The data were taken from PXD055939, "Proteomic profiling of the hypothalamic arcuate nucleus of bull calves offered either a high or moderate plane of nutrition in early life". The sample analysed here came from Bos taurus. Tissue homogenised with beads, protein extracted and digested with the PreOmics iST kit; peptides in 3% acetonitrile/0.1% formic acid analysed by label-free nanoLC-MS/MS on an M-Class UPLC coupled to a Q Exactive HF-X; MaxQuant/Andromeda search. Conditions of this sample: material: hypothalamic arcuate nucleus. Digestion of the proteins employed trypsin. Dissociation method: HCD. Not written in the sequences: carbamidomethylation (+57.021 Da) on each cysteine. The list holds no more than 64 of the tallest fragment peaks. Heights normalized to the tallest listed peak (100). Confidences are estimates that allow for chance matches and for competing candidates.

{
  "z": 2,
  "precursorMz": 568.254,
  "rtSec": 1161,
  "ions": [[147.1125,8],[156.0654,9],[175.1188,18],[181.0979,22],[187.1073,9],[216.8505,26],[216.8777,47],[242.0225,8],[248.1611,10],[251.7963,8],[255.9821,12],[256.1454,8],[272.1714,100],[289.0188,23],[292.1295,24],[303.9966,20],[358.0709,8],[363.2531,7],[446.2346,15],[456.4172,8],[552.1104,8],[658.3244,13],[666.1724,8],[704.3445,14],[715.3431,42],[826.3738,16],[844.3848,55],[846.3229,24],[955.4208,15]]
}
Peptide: YQEGPDAAER
Conf.: 0.99
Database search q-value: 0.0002
Source protein: G-protein-signaling modulator 1 (GPSM1, A0A3Q1MKT3)
Protein positions: 484-493
Taxon: Bos taurus
Precursor neutral mass: 1134.493 Da
Order not shown by the fragments: Y1-Q2, P5-D6, A7-E9
Matched peaks:
* 175.12 = y1+
* 292.13 = b2+
* 446.23 = y4+
* 658.32 = y6+
* 715.34 = y7+
* 826.37 = y8-H2O+
* 844.38 = y8+
* 955.42 = y9-NH3+